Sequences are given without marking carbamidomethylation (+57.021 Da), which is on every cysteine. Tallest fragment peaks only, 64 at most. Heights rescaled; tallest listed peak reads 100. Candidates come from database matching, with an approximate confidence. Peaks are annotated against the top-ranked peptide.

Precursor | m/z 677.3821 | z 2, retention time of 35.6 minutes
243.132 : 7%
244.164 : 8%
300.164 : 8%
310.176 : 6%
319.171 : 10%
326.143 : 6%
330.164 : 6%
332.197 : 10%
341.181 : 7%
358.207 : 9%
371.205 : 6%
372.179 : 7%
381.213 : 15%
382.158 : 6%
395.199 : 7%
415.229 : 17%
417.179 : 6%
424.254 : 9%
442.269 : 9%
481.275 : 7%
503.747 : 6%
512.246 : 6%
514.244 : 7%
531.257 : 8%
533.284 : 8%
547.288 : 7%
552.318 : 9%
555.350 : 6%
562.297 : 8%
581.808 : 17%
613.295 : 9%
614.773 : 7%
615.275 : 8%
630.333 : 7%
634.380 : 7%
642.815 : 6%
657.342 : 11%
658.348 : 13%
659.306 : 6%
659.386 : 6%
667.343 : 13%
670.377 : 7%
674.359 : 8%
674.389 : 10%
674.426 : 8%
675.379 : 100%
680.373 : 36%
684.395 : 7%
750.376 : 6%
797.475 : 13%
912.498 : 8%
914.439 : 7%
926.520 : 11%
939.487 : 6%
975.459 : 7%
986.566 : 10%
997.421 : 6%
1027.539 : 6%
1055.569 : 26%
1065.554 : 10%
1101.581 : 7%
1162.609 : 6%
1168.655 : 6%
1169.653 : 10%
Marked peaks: {"y2+": 244.164, "y4-H2O+": 424.254, "y4+": 442.269, "b10-NH3++": 547.288, "y5+": 555.350, "b6+": 670.377, "y6+": 684.395, "y7+": 797.475, "b8+": 912.498, "y8+": 926.520, "y9+": 1055.569, "y10+": 1168.655}
Leading candidate: GKIEEIELPTPK
How sure: 99%
Modified residues: none | Theoretical neutral mass: 1352.7551 Da | Mass error: -4.0 ppm | Explained intensity: 18% | Cleavages seen: 8 of 11 | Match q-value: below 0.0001 | Stretches of unproven order: G1-K2, P9-T10, P11-K12

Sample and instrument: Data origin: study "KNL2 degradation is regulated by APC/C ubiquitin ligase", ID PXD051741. Species of origin: Arabidopsis thaliana. Sample details: extract: IgG bead affinity purification, in-gel tryptic digest. Cleavage enzyme: trypsin. Instrument | maXis.